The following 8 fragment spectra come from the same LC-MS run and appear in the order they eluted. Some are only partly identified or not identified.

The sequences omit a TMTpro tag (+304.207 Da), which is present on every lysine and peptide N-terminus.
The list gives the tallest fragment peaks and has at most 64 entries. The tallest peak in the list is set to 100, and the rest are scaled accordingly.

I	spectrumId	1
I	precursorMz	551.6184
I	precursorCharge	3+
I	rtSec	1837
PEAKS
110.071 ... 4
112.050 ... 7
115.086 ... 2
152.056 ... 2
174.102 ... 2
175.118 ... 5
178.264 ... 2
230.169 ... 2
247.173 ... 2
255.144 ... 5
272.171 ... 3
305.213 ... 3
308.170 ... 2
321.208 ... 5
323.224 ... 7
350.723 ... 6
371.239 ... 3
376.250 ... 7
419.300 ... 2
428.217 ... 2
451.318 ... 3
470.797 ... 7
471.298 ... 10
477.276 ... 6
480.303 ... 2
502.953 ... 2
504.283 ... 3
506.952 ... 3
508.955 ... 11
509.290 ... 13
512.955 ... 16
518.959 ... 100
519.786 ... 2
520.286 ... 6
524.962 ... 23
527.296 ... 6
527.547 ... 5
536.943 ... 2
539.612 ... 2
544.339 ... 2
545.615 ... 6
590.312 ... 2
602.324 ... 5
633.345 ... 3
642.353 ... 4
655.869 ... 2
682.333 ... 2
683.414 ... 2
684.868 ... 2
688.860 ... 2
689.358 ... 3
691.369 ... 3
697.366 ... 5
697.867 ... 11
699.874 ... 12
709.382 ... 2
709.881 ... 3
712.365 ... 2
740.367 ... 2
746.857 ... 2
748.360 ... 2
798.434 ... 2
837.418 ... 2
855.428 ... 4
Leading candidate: APARPS(ph)SASATPR
Match confidence: leaning
Next best: APARPSS(ph)ASATPR (doubtful)
The fragments leave the site open.
Neutral mass: 1651.833 Da
What each peak is for the leading candidate: 175.12 (y1), 255.14 (y2-NH3), 272.17 (y2), 305.21 (intact tag), 350.72 (b4^2+), 376.25 (b1), 428.22 (y9-H3PO4^2+), 477.28 (b7-H3PO4^2+), 518.96 (parent-H3PO4^3+), 544.34 (b3), 545.62 (parent-H2O^3+), 590.31 (y12-H3PO4^2+), 602.32 (y6), 642.35 (b11-H3PO4^2+), 682.33 (b11-H2O^2+), 683.41 (b4-NH3), 689.36 (y7), 855.43 (y9-H3PO4)

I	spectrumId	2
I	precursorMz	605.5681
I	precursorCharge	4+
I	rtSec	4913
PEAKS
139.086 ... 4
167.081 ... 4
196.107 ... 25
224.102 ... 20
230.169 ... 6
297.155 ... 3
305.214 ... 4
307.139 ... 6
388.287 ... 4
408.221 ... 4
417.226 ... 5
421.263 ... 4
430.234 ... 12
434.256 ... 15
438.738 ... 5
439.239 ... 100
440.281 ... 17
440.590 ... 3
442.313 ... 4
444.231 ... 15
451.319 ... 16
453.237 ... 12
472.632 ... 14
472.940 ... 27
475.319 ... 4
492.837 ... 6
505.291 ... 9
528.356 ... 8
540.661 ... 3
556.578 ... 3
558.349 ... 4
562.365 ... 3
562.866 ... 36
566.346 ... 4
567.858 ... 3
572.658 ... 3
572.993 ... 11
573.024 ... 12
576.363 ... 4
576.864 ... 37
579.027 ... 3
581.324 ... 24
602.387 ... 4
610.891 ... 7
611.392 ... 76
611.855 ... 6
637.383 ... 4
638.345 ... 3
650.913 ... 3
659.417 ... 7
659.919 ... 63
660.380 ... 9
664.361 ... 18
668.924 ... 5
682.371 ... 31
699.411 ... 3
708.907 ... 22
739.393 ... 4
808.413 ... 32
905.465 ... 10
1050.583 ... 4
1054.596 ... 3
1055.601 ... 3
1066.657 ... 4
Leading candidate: EFTGS(ph)PPPS(ph)ATKK
Match confidence: confident
PTMs: phosphorylation on S5 and phosphorylation on S9
Chemical formula: C84[13C]21H172N18[15N]6O35P2
Mass error: +0.6 ppm
Neutral mass: 2418.243 Da
What each peak is: 305.21 (intact tag), 434.26 (b1), 440.59 (y6^3+), 442.31 (y2^2+), 451.32 (y1), 472.94 (y7^3+), 492.84 (y3^2+), 505.29 (y8^3+), 528.36 (y4^2+), 562.87 (y5-H3PO4^2+), 581.32 (b2), 611.39 (y6-H3PO4^2+), 611.86 (y5^2+), 659.92 (y7-H3PO4^2+), 660.38 (y6^2+), 664.36 (b3-H2O), 682.37 (b3), 708.91 (y7^2+), 739.39 (b4), 808.41 (b5-H3PO4), 905.47 (b6-H3PO4)

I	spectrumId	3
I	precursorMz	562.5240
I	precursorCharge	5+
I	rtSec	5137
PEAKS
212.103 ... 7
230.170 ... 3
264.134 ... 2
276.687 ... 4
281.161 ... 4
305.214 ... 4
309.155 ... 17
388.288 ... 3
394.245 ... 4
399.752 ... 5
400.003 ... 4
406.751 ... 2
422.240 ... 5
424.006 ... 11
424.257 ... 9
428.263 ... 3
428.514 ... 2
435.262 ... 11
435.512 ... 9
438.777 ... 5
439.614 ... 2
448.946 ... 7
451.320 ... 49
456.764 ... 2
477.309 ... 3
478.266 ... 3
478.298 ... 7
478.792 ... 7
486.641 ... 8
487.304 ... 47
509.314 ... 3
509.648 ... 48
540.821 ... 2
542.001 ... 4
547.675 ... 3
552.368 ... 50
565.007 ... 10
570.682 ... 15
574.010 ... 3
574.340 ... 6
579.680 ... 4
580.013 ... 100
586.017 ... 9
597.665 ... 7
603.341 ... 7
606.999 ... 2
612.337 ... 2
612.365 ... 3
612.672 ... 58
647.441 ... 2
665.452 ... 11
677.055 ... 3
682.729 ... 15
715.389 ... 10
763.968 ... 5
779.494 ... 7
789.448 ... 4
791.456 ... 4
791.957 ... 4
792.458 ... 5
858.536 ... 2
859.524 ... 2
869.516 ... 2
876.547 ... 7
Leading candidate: GRPPAEKLS(ph)PNPPNLTK
Match confidence: fairly confident
PTMs: phosphorylation on S9
Chemical formula: C104[13C]21H210N27[15N]6O36P
Mass error: -1.6 ppm
Neutral mass: 2807.584 Da
What each peak is: 212.10 (internal PN), 276.69 (y2^2+), 305.21 (intact tag), 309.16 (internal PNP), 422.24 (internal PPNL), 438.78 (y5^2+), 448.95 (b7^3+), 451.32 (y1), 456.76 (b6^2+), 478.30 (y6-H2O^2+), 478.79 (y6-NH3^2+), 486.64 (b8^3+), 487.30 (y6^2+), 552.37 (y2), 612.67 (b11^3+), 647.44 (y3-H2O), 665.45 (y3), 715.39 (b14^3+), 763.97 (b9-H3PO4^2+), 779.49 (y4), 858.54 (y5-H2O), 859.52 (y5-NH3), 869.52 (b11-H3PO4^2+), 876.55 (y5)

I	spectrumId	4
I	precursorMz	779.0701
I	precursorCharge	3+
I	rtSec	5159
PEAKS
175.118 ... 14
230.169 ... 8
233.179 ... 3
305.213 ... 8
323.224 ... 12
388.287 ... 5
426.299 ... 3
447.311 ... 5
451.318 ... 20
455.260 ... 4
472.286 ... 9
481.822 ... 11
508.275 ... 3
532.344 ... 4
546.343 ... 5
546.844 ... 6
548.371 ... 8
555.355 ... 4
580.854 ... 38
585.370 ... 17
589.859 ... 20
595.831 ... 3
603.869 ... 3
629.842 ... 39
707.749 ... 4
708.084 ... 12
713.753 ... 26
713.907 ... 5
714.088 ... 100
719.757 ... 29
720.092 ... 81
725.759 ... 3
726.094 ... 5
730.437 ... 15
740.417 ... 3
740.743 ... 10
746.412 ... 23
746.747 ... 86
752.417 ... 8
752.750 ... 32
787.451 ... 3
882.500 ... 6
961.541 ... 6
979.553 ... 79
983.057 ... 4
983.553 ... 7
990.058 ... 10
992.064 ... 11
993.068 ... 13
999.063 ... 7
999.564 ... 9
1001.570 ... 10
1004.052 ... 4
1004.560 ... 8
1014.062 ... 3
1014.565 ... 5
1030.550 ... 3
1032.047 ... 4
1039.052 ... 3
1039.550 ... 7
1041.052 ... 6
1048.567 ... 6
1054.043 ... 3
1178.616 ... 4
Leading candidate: KRS(ph)ES(ph)PPAELPSLR
Match confidence: confident
PTMs: phosphorylation on S3 and phosphorylation on S5
Chemical formula: C83[13C]14H167N23[15N]4O34P2
Mass error: -4.7 ppm
Neutral mass: 2334.188 Da
What each peak is: 175.12 (y1), 305.21 (intact tag), 447.31 (b2^2+), 455.26 (y4-NH3), 472.29 (y4), 481.82 (b3-H3PO4^2+), 508.28 (internal PPAEL), 546.34 (b4-H3PO4^2+), 546.84 (b4-H3PO4^2+ isotope), 585.37 (y5), 629.84 (b5-H3PO4^2+), 746.41 (parent-H3PO4^3+), 882.50 (y8), 961.54 (y9-H2O), 979.55 (y9), 1048.57 (y10-H3PO4)

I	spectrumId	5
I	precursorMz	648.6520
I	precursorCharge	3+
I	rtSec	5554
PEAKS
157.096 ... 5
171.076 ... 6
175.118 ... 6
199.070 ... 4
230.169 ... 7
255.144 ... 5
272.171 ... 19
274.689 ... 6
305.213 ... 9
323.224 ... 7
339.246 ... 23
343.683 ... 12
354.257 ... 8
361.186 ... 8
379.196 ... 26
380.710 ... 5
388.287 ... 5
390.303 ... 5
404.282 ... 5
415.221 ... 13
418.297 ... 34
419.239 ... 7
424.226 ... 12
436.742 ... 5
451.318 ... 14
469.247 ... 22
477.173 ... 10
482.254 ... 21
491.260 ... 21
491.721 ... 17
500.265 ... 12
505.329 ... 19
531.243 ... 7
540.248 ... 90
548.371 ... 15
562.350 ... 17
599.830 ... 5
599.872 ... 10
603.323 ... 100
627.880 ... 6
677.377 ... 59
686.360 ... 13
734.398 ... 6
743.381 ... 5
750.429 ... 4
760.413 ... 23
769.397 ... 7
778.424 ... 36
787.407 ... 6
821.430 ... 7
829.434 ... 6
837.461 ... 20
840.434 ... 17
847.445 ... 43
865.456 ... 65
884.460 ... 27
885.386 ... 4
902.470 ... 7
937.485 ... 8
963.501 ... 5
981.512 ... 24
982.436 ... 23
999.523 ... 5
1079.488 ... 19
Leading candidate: LSGDTSPPTT(ph)PSFPR
Match confidence: confident
PTMs: phosphorylation on T10
Chemical formula: C76[13C]7H132N19[15N]2O30P
Mass error: -1.0 ppm
Neutral mass: 1942.934 Da
What each peak is: 175.12 (y1), 255.14 (y2-NH3), 272.17 (y2), 305.21 (intact tag), 343.68 (y6-H3PO4^2+), 390.30 (a1), 418.30 (b1), 419.24 (y3), 477.17 (internal PPTT(ph)), 491.26 (y9-H3PO4^2+), 491.72 (y8^2+), 505.33 (b2), 531.24 (y9-H2O^2+), 540.25 (y9^2+), 562.35 (b3), 603.32 (y5), 677.38 (b4), 686.36 (y6-H3PO4), 750.43 (a5), 760.41 (b5-H2O), 778.42 (b5), 787.41 (y7-H3PO4), 837.46 (a6), 847.45 (b6-H2O), 865.46 (b6), 884.46 (y8-H3PO4), 885.39 (y7), 981.51 (y9-H3PO4), 982.44 (y8), 1079.49 (y9)

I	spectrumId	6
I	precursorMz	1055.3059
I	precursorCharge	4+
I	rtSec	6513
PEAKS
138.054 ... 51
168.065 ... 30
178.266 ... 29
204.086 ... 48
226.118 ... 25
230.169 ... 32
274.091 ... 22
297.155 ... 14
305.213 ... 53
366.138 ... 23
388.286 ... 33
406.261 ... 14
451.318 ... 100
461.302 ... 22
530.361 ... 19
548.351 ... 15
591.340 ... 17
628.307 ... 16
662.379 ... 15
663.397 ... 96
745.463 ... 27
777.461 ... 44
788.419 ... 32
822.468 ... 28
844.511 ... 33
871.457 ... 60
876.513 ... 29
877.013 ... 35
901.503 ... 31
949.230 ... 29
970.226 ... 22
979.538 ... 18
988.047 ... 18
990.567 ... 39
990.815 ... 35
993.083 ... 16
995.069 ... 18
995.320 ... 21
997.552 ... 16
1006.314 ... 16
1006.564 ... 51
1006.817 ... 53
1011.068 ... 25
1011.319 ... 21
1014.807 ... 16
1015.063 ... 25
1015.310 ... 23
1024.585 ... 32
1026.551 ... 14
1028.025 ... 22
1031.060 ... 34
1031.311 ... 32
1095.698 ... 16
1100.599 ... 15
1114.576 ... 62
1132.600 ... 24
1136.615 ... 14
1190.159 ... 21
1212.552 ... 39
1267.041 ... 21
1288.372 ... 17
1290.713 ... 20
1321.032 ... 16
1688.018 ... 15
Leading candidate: TGQAGS(ph)LSGS(ph)PKPFSPQAPTPIM(ox)TKPDK
Match confidence: leaning
Next best: TGQAGS(ph)LS(ph)GSPKPFSPQAPTPIM(ox)TKPDK (doubtful); TGQAGSLS(ph)GS(ph)PKPFSPQAPTPIM(ox)TKPDK (doubtful)
The fragments leave the site open.
Neutral mass: 4217.194 Da
What each peak is for the leading candidate: 297.16 (internal PQA), 305.21 (intact tag), 406.26 (b1), 451.32 (y1), 548.35 (y4^2+), 591.34 (b3), 628.31 (internal PFSPQA), 662.38 (b4), 663.40 (y3), 745.46 (y8-CH4SO^2+), 777.46 (y8^2+), 788.42 (b6-H3PO4), 844.51 (y10-CH4SO^2+), 871.46 (b12-H3PO4^2+), 876.51 (y10^2+), 877.01 (y10^2+ isotope), 901.50 (b7-H3PO4), 970.23 (y18^3+), 1024.59 (y13^2+), 1095.70 (y4), 1190.16 (y16^2+), 1212.55 (b10-H3PO4), 1688.02 (y10-CH4SO)

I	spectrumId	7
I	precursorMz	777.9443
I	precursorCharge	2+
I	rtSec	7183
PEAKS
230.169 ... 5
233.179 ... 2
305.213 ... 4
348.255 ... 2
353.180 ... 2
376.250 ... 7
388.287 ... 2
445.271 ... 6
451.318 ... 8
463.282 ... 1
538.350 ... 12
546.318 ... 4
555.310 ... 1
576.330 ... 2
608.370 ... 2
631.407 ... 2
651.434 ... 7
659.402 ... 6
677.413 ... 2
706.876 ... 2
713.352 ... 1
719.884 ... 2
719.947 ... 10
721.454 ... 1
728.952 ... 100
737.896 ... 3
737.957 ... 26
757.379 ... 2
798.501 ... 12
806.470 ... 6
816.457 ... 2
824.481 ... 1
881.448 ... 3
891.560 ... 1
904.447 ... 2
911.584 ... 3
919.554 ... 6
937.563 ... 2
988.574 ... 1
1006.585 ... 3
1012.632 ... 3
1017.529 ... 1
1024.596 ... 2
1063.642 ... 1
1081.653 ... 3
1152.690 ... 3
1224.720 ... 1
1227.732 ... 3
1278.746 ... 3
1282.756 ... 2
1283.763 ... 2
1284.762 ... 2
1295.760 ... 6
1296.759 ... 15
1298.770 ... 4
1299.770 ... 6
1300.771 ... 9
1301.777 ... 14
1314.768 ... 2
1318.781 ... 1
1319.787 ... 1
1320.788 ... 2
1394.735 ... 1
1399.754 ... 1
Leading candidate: AS(ph)TIFLSK
Match confidence: leaning
Next best: AST(ph)IFLSK (doubtful)
The fragments leave the site open.
Neutral mass: 1553.874 Da
What each peak is for the leading candidate: 305.21 (intact tag), 348.26 (a1), 376.25 (b1), 445.27 (b2-H3PO4), 451.32 (y1), 538.35 (y2), 546.32 (b3-H3PO4), 651.43 (y3), 659.40 (b4-H3PO4), 728.95 (parent-H3PO4^2+), 757.38 (b4), 798.50 (y4), 806.47 (b5-H3PO4), 904.45 (b5), 911.58 (y5), 919.55 (b6-H3PO4), 1006.59 (b7-H3PO4), 1012.63 (y6), 1017.53 (b6), 1081.65 (y7-H3PO4)

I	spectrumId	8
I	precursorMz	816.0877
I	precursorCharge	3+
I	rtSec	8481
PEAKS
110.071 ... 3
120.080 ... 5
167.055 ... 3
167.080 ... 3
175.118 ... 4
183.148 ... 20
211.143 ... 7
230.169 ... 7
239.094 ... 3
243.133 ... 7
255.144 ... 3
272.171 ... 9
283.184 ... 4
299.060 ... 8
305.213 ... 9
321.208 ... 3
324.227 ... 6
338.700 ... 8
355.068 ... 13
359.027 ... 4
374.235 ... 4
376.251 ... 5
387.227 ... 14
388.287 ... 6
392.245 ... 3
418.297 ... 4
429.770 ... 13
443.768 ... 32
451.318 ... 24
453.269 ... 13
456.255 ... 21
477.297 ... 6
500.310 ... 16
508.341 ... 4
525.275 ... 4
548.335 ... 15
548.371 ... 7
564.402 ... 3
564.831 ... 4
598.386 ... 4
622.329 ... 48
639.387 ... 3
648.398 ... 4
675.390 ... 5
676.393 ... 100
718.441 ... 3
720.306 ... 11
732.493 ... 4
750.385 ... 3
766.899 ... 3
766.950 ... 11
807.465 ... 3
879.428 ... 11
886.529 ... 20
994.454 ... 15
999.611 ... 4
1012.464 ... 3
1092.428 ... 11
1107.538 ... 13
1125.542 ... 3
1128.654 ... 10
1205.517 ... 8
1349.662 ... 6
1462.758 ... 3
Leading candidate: ATAQPIIEILDEQPS(ph)PSPR
Match confidence: confident
PTMs: phosphorylation on S15
Chemical formula: C98[13C]7H174N25[15N]2O37P
Mass error: -2.6 ppm
Neutral mass: 2445.241 Da
What each peak is: 175.12 (y1), 183.15 (internal PI-CO), 211.14 (internal PI), 243.13 (internal IE), 255.14 (y2-NH3), 272.17 (y2), 305.21 (intact tag), 324.23 (internal PII), 376.25 (b1), 453.27 (internal PIIE), 456.26 (y4), 477.30 (b2), 525.28 (y5-H3PO4), 548.34 (b3), 622.33 (y6-H3PO4), 648.40 (a4), 676.39 (b4), 720.31 (y6), 750.39 (y7-H3PO4), 879.43 (y8-H3PO4), 886.53 (b6), 994.45 (y9-H3PO4), 999.61 (b7), 1092.43 (y9), 1107.54 (y10-H3PO4), 1128.65 (b8), 1205.52 (y10), 1349.66 (y12-H3PO4), 1462.76 (y13-H3PO4)

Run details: The sample: fraction: 1. The protease used was trypsin. MS/MS fragmentation: HCD.